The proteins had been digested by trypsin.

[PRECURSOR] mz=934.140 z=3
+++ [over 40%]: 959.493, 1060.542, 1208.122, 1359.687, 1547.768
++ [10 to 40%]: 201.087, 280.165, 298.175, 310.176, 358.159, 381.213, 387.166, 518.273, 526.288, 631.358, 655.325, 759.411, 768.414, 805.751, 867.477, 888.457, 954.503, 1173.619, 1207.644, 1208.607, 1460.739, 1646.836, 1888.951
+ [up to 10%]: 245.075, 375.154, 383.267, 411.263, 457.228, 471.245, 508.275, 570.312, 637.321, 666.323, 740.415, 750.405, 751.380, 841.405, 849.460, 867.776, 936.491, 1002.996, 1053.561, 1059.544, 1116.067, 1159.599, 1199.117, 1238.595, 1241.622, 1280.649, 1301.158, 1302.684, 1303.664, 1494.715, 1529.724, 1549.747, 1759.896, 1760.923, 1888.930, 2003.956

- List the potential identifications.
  {"AEWPSLLDELVSTGELTAEQIHAYK": "almost certain"}

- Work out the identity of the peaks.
  310.176 is y2, 381.213 is y3, 518.273 is y4, 631.358 is y5, 759.411 is y6, 888.457 is y7, 959.493 is y8, 1060.542 is y9, 1173.619 is y10, 1359.687 is y12, 1460.739 is y13, 1547.768 is y14, 1646.836 is y15, 1888.951 is y17, 201.087 is b2, 387.166 is b3, 471.245 is y8-H2O++, 1199.117 is y22-NH3++, 666.323 is b6-H2O, 245.075 is int DE, 280.165 is int PSL-H2O, 298.175 is int PSL, 358.159 is int LDE, 375.154 is int STGE, 411.263 is int PSLL, 457.228 is int DELV, 526.288 is int PSLLD, 655.325 is int PSLLDE